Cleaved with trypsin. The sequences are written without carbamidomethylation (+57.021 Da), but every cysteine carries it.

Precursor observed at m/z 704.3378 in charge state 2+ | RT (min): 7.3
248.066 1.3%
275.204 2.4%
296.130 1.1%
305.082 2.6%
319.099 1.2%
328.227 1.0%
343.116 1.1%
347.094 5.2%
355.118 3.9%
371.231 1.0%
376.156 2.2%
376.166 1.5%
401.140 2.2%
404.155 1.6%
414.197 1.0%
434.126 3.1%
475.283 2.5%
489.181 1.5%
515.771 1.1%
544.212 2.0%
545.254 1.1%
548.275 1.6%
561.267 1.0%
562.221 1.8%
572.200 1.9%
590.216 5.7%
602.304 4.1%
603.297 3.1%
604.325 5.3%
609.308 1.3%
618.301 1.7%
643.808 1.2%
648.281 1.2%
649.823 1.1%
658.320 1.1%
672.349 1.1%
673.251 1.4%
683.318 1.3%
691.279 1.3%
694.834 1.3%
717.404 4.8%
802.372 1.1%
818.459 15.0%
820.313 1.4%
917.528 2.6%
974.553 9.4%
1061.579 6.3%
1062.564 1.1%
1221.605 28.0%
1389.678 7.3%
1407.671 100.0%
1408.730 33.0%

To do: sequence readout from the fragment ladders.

The neutral mass of the precursor (m/z 704.3378, 2+) is 1406.661 Da.

y-ion ladder, read starting at the C-terminus, from H2O plus a proton (19.018):
y2 275.204: +256.186 = perhaps K + K
y4 475.283: +200.079 = possibly A + E
y5 604.325: +129.042 = E
y6 717.404: +113.079 = L/I
y7 818.459: +101.055 = T
y8 917.528: +99.069 = V
y9 974.553: +57.025 = G
y10 1061.579: +87.026 = S
y11 1221.605: +160.026 = C(+57.02)
Mass difference, last y ion to MH+: 186.06 = possibly W, or A + D, or E + G

b series, read from the N-terminus, beginning at a proton (1.007):
b 347.094: +346.087 = a stretch of undetermined residues
b 434.126: +87.032 = S
b 590.216: +156.090 = possibly R, or G + V
b 691.279: +101.063 = T

That gives [186.06 Da]CSGVTLE[200.079 Da][256.186 Da]; these steps do not settle the rest. L = Leu or Ile.

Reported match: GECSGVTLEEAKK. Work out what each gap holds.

- GE: calculated 186.064, observed 186.06
- EA: calculated 200.080, observed 200.079
- KK: calculated 256.190, observed 256.186
Whole peptide: calculated 1406.671 Da, measured 1406.661.

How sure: 99%
Identified fragments:
y2 275.20
a3 319.10
b3 347.09
internal CSGV 404.16
b4 434.13
y4 475.28
a6 562.22
b6-H2O 572.20
b6 590.22
y11-H2O++ 602.30
y5 604.33
b7-H2O 673.25
b7 691.28
y6 717.40
y7 818.46
y8 917.53
y9 974.55
y10 1061.58
y11 1221.61
parent 1407.67